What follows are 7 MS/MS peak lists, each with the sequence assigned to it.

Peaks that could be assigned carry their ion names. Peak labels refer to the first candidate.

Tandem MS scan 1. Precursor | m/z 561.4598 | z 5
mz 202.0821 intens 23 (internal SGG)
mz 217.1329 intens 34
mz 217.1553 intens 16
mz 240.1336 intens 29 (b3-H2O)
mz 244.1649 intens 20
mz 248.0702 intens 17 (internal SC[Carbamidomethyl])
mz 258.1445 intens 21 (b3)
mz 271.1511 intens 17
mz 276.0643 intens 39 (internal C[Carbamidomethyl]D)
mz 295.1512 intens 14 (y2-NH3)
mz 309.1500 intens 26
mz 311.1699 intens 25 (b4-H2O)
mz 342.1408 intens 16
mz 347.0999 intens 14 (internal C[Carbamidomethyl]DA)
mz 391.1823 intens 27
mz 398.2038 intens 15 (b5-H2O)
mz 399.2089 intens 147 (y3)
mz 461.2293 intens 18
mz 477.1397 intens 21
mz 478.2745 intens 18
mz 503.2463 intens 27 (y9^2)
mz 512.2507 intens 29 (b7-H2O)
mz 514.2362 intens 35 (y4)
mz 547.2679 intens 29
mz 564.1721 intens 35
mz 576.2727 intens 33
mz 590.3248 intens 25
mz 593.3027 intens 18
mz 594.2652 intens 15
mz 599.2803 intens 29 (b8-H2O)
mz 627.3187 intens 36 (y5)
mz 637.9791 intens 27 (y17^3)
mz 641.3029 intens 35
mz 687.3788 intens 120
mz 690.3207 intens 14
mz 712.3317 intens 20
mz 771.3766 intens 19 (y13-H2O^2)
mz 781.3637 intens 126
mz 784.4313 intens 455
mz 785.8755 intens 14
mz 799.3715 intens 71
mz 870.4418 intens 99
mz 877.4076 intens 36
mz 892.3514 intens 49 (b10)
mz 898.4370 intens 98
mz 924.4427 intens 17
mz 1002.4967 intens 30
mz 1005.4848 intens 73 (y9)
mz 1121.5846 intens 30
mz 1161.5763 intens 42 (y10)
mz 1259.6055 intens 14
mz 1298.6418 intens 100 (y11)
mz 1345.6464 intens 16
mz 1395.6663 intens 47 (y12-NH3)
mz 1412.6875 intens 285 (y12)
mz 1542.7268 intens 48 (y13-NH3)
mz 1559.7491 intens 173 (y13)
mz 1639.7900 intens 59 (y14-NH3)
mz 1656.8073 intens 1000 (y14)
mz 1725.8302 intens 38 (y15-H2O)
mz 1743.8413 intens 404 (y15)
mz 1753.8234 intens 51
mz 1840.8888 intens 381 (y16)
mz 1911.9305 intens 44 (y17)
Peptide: VASASGGSC[Carbamidomethyl]DAPSPFNHRPGSHLDSHR
Est. probability: 0.99
Modified residues: carbamidomethylation on C9
Elemental formula: C115H175N41O40S
Bond coverage: 13 of 26
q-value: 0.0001
Observed mass: 2802.263 Da
Residues whose order the peaks leave open: V1-S3, A4-D10, P19-H22, S25-R27

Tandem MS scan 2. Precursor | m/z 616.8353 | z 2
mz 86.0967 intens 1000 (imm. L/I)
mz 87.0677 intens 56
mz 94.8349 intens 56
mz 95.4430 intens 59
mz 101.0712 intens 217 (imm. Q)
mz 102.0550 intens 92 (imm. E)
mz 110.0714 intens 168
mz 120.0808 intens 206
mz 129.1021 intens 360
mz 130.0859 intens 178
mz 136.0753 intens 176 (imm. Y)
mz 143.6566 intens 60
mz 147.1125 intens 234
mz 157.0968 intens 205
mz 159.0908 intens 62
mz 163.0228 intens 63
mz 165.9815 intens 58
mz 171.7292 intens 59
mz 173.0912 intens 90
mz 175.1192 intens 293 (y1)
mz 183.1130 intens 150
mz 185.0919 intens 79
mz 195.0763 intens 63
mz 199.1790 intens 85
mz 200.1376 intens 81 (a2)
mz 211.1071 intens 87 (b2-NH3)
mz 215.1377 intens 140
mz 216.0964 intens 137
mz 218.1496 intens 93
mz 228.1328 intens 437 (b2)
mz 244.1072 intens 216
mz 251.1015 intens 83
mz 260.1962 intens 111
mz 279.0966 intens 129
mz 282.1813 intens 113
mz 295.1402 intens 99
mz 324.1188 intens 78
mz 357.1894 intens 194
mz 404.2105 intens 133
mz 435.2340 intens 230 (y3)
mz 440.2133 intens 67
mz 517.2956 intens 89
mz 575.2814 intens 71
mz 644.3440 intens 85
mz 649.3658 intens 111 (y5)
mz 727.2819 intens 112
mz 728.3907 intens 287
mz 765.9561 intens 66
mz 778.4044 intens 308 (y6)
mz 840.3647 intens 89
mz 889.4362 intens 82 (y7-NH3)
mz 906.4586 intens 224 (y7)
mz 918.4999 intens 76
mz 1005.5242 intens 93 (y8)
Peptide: LNVQETIPYR
Est. probability: 0.99
Modified residues: none
Elemental formula: C55H89N15O17
Bond coverage: 6 of 9
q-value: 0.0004
Observed mass: 1231.656 Da
Residues whose order the peaks leave open: L1-N2, T6-I7, P8-Y9

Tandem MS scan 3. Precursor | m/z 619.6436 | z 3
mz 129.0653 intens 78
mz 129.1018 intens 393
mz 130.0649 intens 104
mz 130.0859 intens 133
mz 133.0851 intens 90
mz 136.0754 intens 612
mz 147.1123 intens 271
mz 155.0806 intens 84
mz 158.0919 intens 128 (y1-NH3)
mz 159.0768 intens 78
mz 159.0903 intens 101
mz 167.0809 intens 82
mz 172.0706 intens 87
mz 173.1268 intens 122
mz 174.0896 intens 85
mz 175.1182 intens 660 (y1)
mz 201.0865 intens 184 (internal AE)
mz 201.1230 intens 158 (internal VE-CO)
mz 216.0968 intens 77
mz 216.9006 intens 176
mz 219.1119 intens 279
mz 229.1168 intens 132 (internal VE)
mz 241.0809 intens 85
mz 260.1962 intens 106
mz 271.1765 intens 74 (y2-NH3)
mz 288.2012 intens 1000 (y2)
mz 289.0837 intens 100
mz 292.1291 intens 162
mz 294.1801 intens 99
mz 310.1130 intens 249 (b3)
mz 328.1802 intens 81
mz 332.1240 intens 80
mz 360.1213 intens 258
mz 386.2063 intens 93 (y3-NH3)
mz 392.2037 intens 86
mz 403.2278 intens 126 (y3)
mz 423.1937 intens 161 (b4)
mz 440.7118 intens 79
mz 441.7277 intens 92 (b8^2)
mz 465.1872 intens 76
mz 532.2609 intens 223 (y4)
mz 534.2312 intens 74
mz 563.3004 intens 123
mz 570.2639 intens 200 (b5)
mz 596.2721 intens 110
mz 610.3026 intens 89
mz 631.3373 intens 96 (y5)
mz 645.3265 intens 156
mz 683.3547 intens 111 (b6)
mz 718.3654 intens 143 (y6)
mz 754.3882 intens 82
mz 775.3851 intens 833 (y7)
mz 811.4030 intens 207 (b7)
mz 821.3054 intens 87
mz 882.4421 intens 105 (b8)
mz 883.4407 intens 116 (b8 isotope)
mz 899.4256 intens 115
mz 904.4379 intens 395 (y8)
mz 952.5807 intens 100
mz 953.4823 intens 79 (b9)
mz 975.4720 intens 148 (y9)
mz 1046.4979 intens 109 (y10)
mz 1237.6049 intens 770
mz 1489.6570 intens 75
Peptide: GDHIFLQAAEGSVEDIR
Est. probability: 0.99
Modified residues: none
Elemental formula: C80H125N23O28
Bond coverage: 14 of 16
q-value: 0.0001
From protein: Signal-induced proliferation-associated 1 like 3 (Sipa1l3, F1LYG2)
Protein's organism: Rattus norvegicus
Observed mass: 1855.909 Da
Residues whose order the peaks leave open: G1-H3

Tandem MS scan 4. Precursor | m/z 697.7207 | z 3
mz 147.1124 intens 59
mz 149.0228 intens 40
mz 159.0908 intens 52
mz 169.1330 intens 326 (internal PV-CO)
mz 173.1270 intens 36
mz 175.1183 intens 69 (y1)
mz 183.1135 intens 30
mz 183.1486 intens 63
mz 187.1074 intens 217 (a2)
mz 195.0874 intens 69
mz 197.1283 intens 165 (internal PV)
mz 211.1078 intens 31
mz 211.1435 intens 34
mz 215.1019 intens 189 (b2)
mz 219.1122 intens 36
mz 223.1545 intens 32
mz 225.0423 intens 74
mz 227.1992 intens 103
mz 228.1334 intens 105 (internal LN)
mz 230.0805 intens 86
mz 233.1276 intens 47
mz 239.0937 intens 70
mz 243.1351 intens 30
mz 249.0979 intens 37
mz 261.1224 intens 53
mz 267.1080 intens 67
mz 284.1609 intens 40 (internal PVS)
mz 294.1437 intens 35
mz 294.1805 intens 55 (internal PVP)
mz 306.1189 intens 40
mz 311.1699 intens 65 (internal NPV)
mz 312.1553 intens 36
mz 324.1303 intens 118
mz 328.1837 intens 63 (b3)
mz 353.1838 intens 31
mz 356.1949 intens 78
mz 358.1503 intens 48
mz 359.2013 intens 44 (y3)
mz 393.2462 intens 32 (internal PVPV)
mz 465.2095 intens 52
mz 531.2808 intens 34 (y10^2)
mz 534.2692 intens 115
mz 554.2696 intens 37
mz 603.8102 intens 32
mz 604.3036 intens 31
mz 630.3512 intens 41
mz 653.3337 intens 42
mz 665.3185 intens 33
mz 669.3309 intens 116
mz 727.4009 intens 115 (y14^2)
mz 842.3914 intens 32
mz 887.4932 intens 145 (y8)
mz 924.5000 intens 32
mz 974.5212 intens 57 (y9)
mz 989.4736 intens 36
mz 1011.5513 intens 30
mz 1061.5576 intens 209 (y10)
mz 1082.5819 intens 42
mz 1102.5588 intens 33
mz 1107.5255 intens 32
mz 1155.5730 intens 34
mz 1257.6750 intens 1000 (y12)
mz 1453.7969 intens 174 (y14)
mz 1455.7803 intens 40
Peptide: DVLNPVPVPVSSPTTTKPSR
Est. probability: 0.90
Modified residues: none
Elemental formula: C92H155N25O30
Bond coverage: 9 of 19
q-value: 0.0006
From protein: La ribonucleoprotein 4 (Larp4, A0A8I6ABX4)
Protein's organism: Rattus norvegicus
Observed mass: 2090.140 Da
Residues whose order the peaks leave open: D1-V2, N4-V6, P7-V8, P9-V10, P13-K17, P18-S19

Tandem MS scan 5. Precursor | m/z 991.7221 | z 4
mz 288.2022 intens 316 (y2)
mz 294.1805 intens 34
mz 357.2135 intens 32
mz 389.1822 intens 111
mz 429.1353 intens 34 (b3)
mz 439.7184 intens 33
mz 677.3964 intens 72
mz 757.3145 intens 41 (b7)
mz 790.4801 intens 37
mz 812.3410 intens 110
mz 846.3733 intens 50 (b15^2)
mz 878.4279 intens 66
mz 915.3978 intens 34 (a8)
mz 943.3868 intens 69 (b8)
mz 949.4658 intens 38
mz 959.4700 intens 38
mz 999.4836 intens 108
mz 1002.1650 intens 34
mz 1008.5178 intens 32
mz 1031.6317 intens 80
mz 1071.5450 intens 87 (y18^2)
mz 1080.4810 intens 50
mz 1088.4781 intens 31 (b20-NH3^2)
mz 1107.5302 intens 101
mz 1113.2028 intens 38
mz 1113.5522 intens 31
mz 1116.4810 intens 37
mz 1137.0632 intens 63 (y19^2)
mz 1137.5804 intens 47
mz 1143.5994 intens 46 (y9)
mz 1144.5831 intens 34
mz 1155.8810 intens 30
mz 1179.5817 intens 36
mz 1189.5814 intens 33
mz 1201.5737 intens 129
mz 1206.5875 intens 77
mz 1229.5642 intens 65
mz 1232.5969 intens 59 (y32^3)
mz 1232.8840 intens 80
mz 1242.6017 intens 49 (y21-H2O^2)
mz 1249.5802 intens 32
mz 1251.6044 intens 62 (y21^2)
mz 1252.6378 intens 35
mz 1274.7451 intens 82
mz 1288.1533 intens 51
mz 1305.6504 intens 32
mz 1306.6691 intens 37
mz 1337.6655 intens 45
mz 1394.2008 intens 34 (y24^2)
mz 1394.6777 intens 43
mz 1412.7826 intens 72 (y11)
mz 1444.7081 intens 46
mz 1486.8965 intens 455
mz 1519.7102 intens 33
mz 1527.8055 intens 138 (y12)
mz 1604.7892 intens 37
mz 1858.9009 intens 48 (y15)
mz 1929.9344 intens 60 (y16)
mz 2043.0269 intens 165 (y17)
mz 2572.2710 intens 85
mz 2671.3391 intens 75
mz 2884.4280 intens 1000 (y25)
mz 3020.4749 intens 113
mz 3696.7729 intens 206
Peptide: MHC[Carbamidomethyl]SGLAWHPDVATQMVLASEDDRLPVVQMWDLR
Est. probability: 0.90
Modified residues: carbamidomethylation on C3
Elemental formula: C172H267N49O51S4
Bond coverage: 16 of 33
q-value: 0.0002
From protein: Protein transport protein Sec31A (Sec31a, Q9Z2Q1)
Protein's organism: Rattus norvegicus
Observed mass: 3962.859 Da
Residues whose order the peaks leave open: M1-H2, S4-A7, D11-A13, T14-Q15, S20-D22, R24-L25, P26-D32, L33-R34

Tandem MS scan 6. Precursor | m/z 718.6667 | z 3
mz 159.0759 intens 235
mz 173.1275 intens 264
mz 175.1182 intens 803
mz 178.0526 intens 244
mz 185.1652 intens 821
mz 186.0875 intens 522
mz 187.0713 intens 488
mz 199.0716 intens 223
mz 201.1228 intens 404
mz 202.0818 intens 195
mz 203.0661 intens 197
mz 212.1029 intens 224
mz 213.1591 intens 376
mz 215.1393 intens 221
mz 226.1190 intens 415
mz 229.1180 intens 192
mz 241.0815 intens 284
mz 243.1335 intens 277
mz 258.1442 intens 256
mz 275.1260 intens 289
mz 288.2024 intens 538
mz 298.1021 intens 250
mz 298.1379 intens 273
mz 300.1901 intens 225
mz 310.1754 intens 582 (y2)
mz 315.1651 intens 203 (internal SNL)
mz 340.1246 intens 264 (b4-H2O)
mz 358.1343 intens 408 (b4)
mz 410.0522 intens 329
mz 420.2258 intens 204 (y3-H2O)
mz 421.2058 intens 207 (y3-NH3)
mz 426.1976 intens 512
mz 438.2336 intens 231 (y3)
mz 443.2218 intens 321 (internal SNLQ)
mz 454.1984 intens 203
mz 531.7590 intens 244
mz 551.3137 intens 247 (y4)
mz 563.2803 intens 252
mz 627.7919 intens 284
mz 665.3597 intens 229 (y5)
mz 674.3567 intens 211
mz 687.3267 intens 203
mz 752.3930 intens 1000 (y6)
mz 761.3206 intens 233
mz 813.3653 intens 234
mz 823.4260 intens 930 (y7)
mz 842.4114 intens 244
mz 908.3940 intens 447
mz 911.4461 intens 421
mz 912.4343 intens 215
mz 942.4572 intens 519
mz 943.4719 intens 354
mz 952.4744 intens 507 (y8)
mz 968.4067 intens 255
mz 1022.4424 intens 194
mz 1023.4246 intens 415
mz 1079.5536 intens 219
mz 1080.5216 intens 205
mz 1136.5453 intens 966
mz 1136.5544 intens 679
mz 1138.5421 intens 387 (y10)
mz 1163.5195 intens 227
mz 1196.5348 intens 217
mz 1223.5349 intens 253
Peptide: AGNDLIESSEGEEASNLQYK
Est. probability: 0.90
Modified residues: none
Elemental formula: C89H140N24O38
Bond coverage: 9 of 19
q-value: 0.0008
Observed mass: 2152.978 Da
Residues whose order the peaks leave open: A1-D4, L5-E10, G11-E12, Y19-K20

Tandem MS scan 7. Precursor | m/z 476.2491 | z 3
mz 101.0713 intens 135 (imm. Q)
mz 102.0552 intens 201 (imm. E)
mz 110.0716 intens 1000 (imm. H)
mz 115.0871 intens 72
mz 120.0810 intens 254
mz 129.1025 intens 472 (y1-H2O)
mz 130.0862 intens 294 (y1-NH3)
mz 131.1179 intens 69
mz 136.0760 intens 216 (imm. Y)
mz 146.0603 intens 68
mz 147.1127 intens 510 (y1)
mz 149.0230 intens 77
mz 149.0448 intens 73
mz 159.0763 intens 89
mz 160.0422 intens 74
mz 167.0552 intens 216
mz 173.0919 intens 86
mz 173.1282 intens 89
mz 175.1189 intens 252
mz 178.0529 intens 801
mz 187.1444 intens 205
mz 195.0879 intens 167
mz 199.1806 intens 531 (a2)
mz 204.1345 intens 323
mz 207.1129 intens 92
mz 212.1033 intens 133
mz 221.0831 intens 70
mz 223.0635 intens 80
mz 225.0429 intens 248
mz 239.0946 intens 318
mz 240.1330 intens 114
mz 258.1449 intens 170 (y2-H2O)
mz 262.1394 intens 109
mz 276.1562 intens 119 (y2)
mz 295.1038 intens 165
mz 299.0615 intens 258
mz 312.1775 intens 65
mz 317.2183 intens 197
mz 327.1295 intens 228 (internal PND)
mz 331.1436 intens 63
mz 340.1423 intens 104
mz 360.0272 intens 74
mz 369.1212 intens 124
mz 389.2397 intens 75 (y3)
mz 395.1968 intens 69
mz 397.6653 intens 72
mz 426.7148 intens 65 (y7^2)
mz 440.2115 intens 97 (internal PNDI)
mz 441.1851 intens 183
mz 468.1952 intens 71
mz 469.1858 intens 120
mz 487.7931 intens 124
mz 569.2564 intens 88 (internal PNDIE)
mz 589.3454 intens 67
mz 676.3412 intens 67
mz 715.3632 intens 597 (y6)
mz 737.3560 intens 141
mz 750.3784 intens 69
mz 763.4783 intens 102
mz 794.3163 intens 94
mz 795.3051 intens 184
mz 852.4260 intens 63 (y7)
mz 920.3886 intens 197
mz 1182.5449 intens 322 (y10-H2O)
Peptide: LLQGYHPNDIEK
Est. probability: 0.90
Modified residues: none
Elemental formula: C64H99N17O20
Bond coverage: 5 of 11
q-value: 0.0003
From protein: Dystonin (Dst, A0A8I5ZQD4)
Protein's organism: Rattus norvegicus
Observed mass: 1425.725 Da
Residues whose order the peaks leave open: L1-Y5, P7-D9

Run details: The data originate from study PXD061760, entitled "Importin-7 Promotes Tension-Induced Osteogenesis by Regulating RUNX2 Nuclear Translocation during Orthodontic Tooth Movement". Sample from Rattus norvegicus. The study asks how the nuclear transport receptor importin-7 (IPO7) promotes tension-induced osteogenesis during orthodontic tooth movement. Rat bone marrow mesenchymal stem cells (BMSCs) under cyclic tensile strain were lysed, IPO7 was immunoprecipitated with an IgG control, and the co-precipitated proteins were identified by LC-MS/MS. The digesting enzyme was trypsin. Instrument used: Q Exactive. Peaks come from MaxQuant's processed lists, in which most multiply charged fragments are given as 1+.